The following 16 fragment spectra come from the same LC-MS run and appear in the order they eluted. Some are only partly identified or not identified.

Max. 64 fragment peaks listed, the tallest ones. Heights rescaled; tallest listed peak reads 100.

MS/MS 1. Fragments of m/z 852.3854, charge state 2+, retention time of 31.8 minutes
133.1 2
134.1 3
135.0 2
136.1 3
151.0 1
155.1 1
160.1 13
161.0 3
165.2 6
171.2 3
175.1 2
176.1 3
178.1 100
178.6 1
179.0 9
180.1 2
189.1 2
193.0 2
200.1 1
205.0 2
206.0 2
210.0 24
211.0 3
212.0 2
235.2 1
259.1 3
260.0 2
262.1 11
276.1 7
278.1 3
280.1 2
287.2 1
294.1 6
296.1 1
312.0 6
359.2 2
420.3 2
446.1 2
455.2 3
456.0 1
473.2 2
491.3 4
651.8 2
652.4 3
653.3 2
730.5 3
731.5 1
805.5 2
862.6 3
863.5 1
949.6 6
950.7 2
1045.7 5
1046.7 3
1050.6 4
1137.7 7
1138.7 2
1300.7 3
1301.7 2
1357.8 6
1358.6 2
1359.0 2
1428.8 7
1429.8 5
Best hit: FQAGYSTSGANEAGTSR (0.99)
Matched peaks: 262.1 y2, 1137.7 y12, 276.1 b2, 1428.8 y15, 1357.8 y14, 949.6 y10, 1429.8 y15 isotope, 1050.6 y11, 491.3 y5, 862.6 y9, 136.1 Y immonium, 1300.7 y13, 259.1 b2-NH3, 1138.7 y12 isotope, 1358.6 y14 isotope, 420.3 y4, 175.1 y1, 950.7 y10 isotope, 1301.7 y13 isotope, 863.5 y9 isotope

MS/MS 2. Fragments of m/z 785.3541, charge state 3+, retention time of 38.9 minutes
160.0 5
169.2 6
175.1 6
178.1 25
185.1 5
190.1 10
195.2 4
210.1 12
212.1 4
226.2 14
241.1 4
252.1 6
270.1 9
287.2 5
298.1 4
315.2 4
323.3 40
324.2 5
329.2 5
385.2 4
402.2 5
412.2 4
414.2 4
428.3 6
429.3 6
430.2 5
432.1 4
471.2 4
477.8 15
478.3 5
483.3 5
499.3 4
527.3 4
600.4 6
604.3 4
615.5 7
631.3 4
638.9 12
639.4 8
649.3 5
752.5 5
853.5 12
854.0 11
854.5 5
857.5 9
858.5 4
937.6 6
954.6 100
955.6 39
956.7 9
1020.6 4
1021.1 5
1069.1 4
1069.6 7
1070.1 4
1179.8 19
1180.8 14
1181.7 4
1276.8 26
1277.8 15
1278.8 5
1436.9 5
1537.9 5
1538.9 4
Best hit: (cam)-C(cam)PSSC(cam)PATC(cam)PPKPPTC(cam)APGVR (0.85) / something unlisted (0.15)
Matched peaks: 954.6 y9, 955.6 y9 isotope, 1276.8 y12, 1179.8 y11, 1277.8 y12 isotope, 477.8 y9 2+, 1180.8 y11 isotope, 638.9 y12 2+, 853.5 y16 2+, 190.1 a1, 857.5 y8, 428.3 y4, 175.1 y1, 937.6 y9-NH3, 287.2 a2, 402.2 b3, 649.3 b5, 1436.9 y13, 1537.9 y14, 1069.1 y20 2+, 315.2 b2, 499.3 y5, 1538.9 y14 isotope, 858.5 y8 isotope, 631.3 b5-H2O, 1020.6 y19 2+

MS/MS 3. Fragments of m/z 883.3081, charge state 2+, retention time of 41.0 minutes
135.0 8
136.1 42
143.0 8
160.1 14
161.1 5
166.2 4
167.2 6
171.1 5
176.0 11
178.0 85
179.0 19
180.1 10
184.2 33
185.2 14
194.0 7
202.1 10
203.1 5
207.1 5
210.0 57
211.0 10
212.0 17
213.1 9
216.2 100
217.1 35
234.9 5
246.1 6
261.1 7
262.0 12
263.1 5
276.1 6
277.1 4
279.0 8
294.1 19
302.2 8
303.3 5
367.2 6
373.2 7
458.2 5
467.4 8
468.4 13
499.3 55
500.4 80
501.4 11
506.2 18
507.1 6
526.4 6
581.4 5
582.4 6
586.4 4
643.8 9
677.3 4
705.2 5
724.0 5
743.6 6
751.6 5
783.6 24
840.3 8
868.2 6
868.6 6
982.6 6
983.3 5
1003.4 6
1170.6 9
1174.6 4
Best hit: no reliable match

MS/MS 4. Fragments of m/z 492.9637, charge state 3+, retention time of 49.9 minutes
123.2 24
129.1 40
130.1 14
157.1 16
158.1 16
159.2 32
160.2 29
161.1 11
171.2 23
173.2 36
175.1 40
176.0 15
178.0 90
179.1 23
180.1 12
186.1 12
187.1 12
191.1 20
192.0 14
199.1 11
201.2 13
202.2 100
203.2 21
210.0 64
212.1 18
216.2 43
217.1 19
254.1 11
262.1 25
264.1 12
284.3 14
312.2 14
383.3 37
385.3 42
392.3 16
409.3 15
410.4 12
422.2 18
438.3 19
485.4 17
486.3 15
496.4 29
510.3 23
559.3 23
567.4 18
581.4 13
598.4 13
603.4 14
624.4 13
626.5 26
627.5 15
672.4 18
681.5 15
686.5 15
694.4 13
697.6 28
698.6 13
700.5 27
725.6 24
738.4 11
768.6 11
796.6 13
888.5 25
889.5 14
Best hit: no peptide assigned

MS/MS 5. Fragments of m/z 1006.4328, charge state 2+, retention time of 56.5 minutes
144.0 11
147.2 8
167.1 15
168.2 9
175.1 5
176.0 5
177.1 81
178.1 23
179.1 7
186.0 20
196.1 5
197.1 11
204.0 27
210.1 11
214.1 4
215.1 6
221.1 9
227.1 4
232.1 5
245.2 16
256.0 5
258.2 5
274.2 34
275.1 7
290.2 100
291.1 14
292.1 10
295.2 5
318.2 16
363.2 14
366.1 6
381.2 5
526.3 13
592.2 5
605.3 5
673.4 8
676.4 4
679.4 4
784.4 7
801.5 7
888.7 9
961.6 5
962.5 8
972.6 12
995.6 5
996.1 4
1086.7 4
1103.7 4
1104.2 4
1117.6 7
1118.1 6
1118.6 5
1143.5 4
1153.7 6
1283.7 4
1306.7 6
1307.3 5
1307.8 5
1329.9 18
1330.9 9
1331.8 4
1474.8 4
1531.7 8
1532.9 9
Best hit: (cam)-FIYGGC(cam)NGNGNQFYSEK (0.70) / something unlisted (0.30)
Matched peaks: 290.2 a2, 177.1 a1, 318.2 b2, 363.2 y3, 526.3 y4, 972.6 y8, 1532.9 y14 isotope, 1531.7 y14, 147.2 y1, 673.4 y5, 801.5 y6, 784.4 y6-NH3, 258.2 y2-H2O, 1143.5 y10, 1474.8 y13, 1086.7 y9

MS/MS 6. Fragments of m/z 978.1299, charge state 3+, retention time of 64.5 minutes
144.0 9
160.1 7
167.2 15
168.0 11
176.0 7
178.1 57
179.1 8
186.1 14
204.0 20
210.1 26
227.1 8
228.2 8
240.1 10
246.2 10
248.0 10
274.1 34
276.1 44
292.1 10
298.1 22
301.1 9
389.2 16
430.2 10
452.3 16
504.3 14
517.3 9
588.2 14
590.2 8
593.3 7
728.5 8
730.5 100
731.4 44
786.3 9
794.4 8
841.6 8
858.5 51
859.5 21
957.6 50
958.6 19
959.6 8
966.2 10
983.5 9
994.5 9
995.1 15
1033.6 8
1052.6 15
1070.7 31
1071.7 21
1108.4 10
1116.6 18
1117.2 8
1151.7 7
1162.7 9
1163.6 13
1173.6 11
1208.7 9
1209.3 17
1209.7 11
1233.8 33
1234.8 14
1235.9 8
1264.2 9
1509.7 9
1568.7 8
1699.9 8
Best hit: DC(cam)LQALEDGH(cam)DTSSIYLVKPENTNR (0.50) / DC(cam)LQALEDGHD(cam)TSSIYLVKPENTNR (0.10) / something unlisted (0.40)
These differ only in where the modification sits.
Matched peaks, taking the likeliest candidate: 730.5 y6, 858.5 y7, 957.6 y8, 731.4 y6 isotope, 276.1 b2, 1233.8 y10, 1070.7 y9, 1071.7 y9 isotope, 859.5 y7 isotope, 958.6 y8 isotope, 1116.6 y19 2+, 389.2 b3, 504.3 y4, 588.2 b5, 1234.8 y10 isotope, 966.2 y16 2+, 517.3 b4, 1208.7 y21 2+, 994.5 y17 2+, 1568.7 b14-H2O, 1699.9 b15

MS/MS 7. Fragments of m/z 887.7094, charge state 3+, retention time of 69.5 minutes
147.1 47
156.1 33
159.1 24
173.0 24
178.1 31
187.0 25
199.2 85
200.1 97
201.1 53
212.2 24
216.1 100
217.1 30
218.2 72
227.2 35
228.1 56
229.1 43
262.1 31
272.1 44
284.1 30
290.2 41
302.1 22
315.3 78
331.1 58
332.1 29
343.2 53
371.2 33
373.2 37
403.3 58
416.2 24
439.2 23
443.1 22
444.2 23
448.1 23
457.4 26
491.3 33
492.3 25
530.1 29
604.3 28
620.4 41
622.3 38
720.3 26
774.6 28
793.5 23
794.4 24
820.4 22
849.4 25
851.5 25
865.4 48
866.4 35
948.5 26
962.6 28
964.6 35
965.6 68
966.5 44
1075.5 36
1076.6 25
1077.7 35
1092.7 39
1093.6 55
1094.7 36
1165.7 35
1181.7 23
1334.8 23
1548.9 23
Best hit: (cam)-WSGFSDGAIEC(cam)ETAENTEEC(cam)IAK (0.70) / something unlisted (0.30)
Matched peaks: 216.1 a1, 200.1 y2-H2O, 218.2 y2, 331.1 b2, 1093.6 y9, 865.4 b8, 147.1 y1, 620.4 y5, 622.3 b5, 1094.7 y9 isotope, 964.6 y8, 491.3 y4, 604.3 b5-H2O, 720.3 b6-NH3, 849.4 b15 2+, 159.1 W immonium, 794.4 b7

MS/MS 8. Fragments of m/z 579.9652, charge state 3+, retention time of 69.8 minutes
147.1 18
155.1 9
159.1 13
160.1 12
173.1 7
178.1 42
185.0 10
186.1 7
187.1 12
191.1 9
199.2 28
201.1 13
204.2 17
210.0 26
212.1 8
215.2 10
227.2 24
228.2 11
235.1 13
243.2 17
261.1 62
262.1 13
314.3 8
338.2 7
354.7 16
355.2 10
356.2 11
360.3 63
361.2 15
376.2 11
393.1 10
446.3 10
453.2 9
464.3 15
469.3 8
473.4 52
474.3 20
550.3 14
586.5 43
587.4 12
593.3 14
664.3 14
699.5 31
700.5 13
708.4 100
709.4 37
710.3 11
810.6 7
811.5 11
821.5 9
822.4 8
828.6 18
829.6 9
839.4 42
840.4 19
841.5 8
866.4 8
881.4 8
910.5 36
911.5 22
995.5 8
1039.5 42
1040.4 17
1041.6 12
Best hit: (cam)-TPHAEDMAELIIVGGK (0.45) / TPH(cam)AEDMAELIIVGGK (0.30) / something unlisted (0.25)
These differ only in where the modification sits.
Matched peaks, taking the likeliest candidate: 708.4 b6, 360.3 y4, 261.1 y3, 473.4 y5, 586.5 y6, 839.4 b7, 1039.5 b9, 709.4 b6 isotope, 910.5 b8, 699.5 y7, 911.5 b8 isotope, 474.3 y5 isotope, 840.4 b7 isotope, 147.1 y1, 828.6 y8, 204.2 y2, 1040.4 b9 isotope, 243.2 y3-H2O, 354.7 b6 2+, 464.3 b4, 361.2 y4 isotope, 593.3 b5, 700.5 y7 isotope, 159.1 b1, 587.4 y6 isotope, 187.1 y2-NH3, 446.3 b4-H2O, 821.5 b7-H2O, 829.6 y8 isotope, 810.6 y8-H2O

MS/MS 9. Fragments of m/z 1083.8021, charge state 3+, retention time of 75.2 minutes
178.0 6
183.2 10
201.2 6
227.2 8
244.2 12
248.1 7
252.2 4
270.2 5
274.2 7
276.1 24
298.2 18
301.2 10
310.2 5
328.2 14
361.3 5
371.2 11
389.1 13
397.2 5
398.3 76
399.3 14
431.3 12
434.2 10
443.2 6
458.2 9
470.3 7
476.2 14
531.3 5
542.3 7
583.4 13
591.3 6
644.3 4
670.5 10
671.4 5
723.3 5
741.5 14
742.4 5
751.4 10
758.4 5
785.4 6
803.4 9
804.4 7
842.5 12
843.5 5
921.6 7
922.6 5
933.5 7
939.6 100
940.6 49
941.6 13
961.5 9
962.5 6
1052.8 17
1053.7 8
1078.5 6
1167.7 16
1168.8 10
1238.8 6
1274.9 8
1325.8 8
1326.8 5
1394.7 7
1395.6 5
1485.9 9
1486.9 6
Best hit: DC(cam)LSPETPFGEC(cam)C(cam)PIC(cam)SADLPTASGQPGPK selected as M+1 (0.85) / something unlisted (0.15)
Matched peaks: 939.6 y10, 398.3 y4, 940.6 y10 isotope, 276.1 b2, 1052.8 y11, 1167.7 y12, 476.2 b4, 741.5 y8, 399.3 y4 isotope, 583.4 y6, 389.1 b3, 244.2 y2, 842.5 y9, 371.2 b3-H2O or y8 2+, 301.2 y3, 670.5 y7, 1168.8 y12 isotope, 458.2 b4-H2O, 803.4 b7, 1485.9 y15, 227.2 y2-NH3, 1325.8 y14, 1053.7 y11 isotope, 470.3 y10 2+, 248.1 a2, 921.6 y10-H2O, 785.4 b7-H2O, 1486.9 y15 isotope, 1238.8 y13, 361.3 a3, 843.5 y9 isotope, 1326.8 y14 isotope, 671.4 y7 isotope, 742.4 y8 isotope

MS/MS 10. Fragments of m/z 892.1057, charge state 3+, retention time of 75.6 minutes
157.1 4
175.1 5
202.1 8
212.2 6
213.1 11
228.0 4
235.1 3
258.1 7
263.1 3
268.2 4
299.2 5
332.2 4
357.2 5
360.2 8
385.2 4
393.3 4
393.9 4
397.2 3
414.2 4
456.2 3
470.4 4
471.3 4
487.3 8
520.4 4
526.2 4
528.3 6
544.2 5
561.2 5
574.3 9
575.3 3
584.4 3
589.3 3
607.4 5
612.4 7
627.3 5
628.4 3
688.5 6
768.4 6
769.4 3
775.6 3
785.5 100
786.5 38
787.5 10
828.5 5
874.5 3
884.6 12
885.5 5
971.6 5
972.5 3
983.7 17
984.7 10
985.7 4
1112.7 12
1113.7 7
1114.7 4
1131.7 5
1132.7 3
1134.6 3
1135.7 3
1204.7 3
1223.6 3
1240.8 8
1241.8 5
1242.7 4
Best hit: SNPDFPAVSSGIYVQEVVPNSPSQR (0.99)
Matched peaks: 785.5 y7, 786.5 y7 isotope, 983.7 y9, 1112.7 y10, 884.6 y8, 984.7 y9 isotope, 574.3 y5, 487.3 y4, 202.1 b2, 1240.8 y11, 1113.7 y10 isotope, 768.4 y7-NH3, 688.5 y6, 885.5 y8 isotope, 299.2 b3, 828.5 b8, 175.1 y1, 561.2 b5, 414.2 b4, 769.4 y7-NH3 isotope, 575.3 y5 isotope, 1223.6 y11-NH3, 397.2 b4-NH3

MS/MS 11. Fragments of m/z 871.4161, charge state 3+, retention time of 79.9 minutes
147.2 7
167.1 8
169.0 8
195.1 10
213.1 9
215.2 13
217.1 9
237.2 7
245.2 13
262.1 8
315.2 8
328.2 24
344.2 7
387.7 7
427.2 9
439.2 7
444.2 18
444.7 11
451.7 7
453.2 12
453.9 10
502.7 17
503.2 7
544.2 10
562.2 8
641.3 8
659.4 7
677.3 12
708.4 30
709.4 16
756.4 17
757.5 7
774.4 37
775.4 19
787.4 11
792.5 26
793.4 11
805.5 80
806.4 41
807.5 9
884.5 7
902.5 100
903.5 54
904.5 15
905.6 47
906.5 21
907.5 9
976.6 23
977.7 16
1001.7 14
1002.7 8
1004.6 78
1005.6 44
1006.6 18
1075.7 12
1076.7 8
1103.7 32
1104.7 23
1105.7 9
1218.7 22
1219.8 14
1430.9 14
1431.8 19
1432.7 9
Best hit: (cam)-RPC(cam)FSSLVVDETYVPPPFSDDK (0.60) / something unlisted (0.40)
Matched peaks: 902.5 y8, 805.5 y7, 1004.6 b8, 903.5 y8 isotope, 905.6 b7, 1005.6 b8 isotope, 806.4 y7 isotope, 774.4 b6-H2O, 1103.7 b9, 708.4 y6, 792.5 b6, 1104.7 b9 isotope, 976.6 a8, 1218.7 b10, 906.5 b7 isotope, 709.4 y6 isotope, 1001.7 y9 or b17 2+, 1219.8 b10 isotope, 245.2 y2-NH3, 793.4 b6 isotope, 787.4 y7-H2O, 262.1 y2, 503.2 b8 2+, 884.5 y8-H2O, 147.2 y1, 451.7 y8 2+

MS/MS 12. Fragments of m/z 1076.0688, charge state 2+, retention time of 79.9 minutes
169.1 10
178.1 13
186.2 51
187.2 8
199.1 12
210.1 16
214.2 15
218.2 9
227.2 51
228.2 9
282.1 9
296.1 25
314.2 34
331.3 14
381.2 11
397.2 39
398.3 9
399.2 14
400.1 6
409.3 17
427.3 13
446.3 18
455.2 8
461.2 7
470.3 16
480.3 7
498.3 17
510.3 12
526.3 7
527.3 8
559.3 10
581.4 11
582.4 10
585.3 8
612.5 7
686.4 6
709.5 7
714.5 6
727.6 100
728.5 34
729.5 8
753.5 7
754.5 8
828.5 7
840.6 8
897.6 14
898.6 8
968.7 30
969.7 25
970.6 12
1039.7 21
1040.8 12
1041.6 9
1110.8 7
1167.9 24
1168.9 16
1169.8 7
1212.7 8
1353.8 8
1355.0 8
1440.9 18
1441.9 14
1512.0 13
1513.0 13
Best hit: (cam)-GVPESLASGEGAAAGLPALDLAK (0.65) / something unlisted (0.35)
Matched peaks: 727.6 y7, 186.2 a2, 728.5 y7 isotope, 968.7 y10, 1167.9 y13, 1039.7 y11, 446.3 y4, 1440.9 y16, 1168.9 y13 isotope, 214.2 b2, 331.3 y3, 897.6 y9, 1441.9 y16 isotope, 1513.0 y17 isotope, 1512.0 y17, 1040.8 y11 isotope, 510.3 b5-NH3, 559.3 y5, 218.2 y2, 898.6 y9 isotope, 527.3 b5, 1353.8 y15, 1355.0 y15 isotope, 840.6 y8, 1110.8 y12, 709.5 y7-H2O

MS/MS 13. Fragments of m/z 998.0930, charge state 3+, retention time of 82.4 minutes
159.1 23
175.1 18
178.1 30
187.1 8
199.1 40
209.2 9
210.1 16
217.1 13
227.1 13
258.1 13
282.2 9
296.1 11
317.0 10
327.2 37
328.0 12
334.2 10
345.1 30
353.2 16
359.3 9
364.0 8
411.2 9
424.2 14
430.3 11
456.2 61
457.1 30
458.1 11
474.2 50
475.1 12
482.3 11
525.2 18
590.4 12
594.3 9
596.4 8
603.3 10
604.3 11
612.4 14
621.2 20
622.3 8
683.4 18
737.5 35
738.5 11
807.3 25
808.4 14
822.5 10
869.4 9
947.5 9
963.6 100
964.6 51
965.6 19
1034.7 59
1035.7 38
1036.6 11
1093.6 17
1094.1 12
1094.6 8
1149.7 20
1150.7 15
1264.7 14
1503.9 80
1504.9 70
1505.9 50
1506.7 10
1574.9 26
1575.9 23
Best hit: C(cam)N(-nh3)SEFWSATAGSHAPAADDAPEFC(cam)AALR (0.75) / something unlisted (0.25)
Matched peaks: 963.6 y8, 1503.9 y14, 1504.9 y14 isotope, 456.2 b4-H2O, 1034.7 y9, 964.6 y8 isotope, 474.2 b4, 1035.7 y9 isotope, 327.2 b3-H2O, 737.5 y6, 345.1 b3, 1574.9 y15, 807.3 b6, 1575.9 y15 isotope, 159.1 W immonium, 621.2 b5, 1149.7 y10, 175.1 y1, 1093.6 y22 2+, 1150.7 y10 isotope, 1264.7 y11, 808.4 b6 isotope, 258.1 b2, 590.4 y5, 475.1 b4 isotope, 430.3 y4, 296.1 y5 2+, 738.5 y6 isotope, 482.3 y8 2+, 604.3 b5-NH3, 603.3 b5-H2O, 359.3 y3, 947.5 b8-H2O, 622.3 b5 isotope

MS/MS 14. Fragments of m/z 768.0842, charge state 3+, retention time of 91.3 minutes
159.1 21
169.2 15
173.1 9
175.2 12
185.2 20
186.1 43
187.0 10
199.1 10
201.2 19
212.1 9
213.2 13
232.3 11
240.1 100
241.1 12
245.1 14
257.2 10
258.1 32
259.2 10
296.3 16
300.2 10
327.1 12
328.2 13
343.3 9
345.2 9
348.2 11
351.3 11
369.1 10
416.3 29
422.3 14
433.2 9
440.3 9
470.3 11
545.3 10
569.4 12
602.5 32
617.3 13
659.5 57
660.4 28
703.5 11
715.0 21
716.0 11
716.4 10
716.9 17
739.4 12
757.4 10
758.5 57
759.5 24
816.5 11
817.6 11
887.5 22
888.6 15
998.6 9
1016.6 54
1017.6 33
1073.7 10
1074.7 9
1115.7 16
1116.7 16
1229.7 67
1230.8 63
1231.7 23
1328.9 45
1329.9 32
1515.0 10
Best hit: ASVISLFAK(cam)VNVEEVGGEALGR (0.35) / ASVLSLFAK(cam)VNVEEVGGEALGR (0.35) / something unlisted (0.30)
The sequence fits with Ile and with Leu.
Matched peaks, taking the likeliest candidate: 1229.7 y12, 1230.8 y12 isotope, 758.5 y8, 659.5 y7, 1016.6 y10, 1328.9 y13, 1017.6 y10 isotope, 1329.9 y13 isotope, 602.5 y6, 258.1 b3, 416.3 y4, 660.4 y7 isotope, 759.5 y8 isotope, 887.5 y9, 159.1 b2, 1115.7 y11, 888.6 y9 isotope, 175.2 y1, 232.3 y2, 545.3 y5, 1073.7 b10, 757.4 y14 2+, 998.6 y10-H2O

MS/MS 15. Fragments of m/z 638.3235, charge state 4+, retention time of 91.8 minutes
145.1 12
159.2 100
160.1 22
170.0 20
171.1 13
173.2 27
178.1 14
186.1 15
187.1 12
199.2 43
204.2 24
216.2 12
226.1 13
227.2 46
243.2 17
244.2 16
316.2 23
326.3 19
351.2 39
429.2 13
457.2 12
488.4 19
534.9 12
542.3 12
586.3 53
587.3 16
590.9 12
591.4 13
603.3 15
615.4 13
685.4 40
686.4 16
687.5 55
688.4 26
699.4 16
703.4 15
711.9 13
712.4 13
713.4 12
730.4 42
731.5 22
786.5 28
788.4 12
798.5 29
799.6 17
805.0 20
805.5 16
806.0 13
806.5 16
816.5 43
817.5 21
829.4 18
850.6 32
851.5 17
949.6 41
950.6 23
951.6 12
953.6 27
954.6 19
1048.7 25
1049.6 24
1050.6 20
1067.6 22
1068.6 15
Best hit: (carb)-TVGGKEDVIWELLNHAQEHFGK (0.85) / something unlisted (0.15)
Matched peaks: 159.2 W immonium, 816.5 y7, 730.4 b7, 351.2 y3, 798.5 y7-H2O, 953.6 y8, 204.2 y2, 1067.6 y9, 731.5 b7 isotope, 817.5 y7 isotope, 805.0 y13 2+, 488.4 y4, 954.6 y8 isotope, 829.4 b8, 1068.6 y9 isotope, 615.4 b6, 711.9 y12 2+, 216.2 a2, 145.1 b1, 590.9 y10 2+

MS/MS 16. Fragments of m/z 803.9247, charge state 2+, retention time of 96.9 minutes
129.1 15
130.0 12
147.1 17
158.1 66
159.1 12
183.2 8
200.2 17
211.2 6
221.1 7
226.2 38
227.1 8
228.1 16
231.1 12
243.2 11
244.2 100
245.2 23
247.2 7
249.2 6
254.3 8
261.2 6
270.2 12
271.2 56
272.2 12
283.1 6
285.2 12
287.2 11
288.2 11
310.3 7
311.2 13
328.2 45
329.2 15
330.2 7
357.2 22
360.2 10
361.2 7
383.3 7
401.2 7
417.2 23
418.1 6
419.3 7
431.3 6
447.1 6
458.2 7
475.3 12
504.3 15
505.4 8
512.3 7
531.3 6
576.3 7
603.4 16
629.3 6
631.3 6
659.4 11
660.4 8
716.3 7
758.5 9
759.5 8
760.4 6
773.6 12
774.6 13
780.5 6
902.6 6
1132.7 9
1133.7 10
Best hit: (carb)-NLGFTEEGIVFLPK (0.85) / something unlisted (0.15)
Matched peaks: 244.2 y2, 158.1 b1, 271.2 b2, 328.2 b3, 226.2 y2-H2O, 357.2 y3, 147.1 y1, 603.4 y5, 129.1 y1-H2O, 504.3 y4, 311.2 b3-NH3, 773.6 y7, 475.3 b4, 243.2 a2, 1132.7 y10, 310.3 b3-H2O, 458.2 b4-NH3, 576.3 b5, 631.3 y11-H2O 2+, 902.6 y8

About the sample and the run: Protease for the digest: trypsin. Peptides were fragmented with HCD. The fragment scans are low resolution (about ±0.5 m/z).